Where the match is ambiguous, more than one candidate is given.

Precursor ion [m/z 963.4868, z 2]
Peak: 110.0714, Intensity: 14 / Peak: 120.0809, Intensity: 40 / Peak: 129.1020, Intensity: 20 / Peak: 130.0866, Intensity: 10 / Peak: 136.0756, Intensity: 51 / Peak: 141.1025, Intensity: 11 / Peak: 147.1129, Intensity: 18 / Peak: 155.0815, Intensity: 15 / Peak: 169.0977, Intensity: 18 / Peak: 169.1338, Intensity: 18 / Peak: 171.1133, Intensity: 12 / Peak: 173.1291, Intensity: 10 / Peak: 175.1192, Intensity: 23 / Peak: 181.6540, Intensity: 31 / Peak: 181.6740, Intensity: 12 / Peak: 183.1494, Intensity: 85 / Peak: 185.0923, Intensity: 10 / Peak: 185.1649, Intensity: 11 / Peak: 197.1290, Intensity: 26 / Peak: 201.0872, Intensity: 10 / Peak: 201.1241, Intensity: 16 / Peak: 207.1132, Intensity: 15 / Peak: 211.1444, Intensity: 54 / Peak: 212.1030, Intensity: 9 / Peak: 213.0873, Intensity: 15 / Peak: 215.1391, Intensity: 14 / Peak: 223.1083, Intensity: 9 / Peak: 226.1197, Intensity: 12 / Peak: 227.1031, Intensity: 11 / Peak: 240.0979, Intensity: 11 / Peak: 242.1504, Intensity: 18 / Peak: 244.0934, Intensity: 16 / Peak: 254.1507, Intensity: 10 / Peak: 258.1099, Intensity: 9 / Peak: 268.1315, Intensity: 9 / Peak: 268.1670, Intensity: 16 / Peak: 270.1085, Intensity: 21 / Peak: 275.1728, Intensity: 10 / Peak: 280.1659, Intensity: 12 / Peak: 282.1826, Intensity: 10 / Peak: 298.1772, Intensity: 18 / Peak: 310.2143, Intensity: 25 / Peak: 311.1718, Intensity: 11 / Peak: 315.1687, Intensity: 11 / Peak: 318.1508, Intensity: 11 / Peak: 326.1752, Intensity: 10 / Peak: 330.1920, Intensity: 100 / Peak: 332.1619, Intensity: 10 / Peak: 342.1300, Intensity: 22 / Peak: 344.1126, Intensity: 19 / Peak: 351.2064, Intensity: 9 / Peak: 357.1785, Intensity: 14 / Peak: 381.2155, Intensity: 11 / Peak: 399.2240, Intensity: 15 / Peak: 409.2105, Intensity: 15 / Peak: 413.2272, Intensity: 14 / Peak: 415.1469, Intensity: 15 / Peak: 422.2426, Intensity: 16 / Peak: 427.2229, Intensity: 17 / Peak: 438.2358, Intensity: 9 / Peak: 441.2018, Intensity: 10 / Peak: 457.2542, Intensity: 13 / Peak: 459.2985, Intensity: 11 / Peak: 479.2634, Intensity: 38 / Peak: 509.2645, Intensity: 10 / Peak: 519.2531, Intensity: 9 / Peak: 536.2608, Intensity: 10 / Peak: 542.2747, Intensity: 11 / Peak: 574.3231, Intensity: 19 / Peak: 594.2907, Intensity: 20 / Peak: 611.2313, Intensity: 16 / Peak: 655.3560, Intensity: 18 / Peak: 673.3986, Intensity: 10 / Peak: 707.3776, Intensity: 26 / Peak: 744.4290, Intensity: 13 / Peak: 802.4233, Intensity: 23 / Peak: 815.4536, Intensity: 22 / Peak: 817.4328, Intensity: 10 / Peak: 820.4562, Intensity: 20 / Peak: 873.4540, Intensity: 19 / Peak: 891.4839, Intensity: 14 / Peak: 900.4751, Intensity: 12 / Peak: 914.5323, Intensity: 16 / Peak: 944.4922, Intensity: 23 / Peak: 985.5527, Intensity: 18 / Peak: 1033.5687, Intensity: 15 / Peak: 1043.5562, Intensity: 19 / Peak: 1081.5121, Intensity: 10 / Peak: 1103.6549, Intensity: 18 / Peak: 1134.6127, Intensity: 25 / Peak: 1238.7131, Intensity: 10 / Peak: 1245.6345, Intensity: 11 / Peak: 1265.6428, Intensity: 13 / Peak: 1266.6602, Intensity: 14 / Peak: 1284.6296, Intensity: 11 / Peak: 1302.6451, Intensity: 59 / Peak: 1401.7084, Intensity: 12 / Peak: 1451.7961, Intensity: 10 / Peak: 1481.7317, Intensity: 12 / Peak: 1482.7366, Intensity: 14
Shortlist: {"YAPISEMTAAAILDGFGAK": "99%"}
PTMs: none | Elemental formula: C87H136N20O27S | Backbone bonds with an ion: 13 of 18 | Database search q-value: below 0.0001 | From protein: Uncharacterized protein Rv2658c (Rv2658c, P9WL47) | Species: Mycobacterium tuberculosis | Measured neutral mass: 1924.959 Da
Peaks accounted for: 120.0809: immonium F, 129.1020: y1-H2O, 130.0866: y1-NH3, 136.0756: immonium Y, 147.1129: y1, 201.1241: y2-NH3, 207.1132: a2, 275.1728: y3, 280.1659: internal-PIS-H2O, 282.1826: internal-API, 298.1772: internal-PIS, 315.1687: internal-TAAA, 332.1619: b3, 422.2426: y4, 479.2634: y5, 594.2907: y6, 707.3776: y7, 820.4562: y8, 873.4540: y18-NH3++, 891.4839: y9, 1033.5687: y11, 1134.6127: y12, 1265.6428: y13, 1481.7317: y15, 1482.7366: y15 isotope
Probably mixed in: STPLVLGIGDNEM[Oxidation]FVGSDVAAFIEHTR (3+, m/z 964.48): 175.1192: y1, 399.2240: b4, 413.2272: y3, 655.3560: y5, 802.4233: y6, 944.4922: y8, 1302.6451: y12, 1401.7084: y13

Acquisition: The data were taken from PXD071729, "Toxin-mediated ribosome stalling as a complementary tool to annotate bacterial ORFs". Source organism: Mycobacterium tuberculosis H37Rv. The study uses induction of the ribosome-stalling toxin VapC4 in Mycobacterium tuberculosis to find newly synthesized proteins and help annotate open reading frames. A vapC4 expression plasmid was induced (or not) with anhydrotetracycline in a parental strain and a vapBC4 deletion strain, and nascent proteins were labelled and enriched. Cultures induced with anhydrotetracycline 36 h, labelled with azidohomoalanine 12 h; newly synthesized proteins captured on alkyne click-chemistry resin, on-column trypsin digestion; label-free LC-MS/MS on Orbitrap Eclipse. The enzyme used for digestion was trypsin. The mass spectrometer was Orbitrap Eclipse.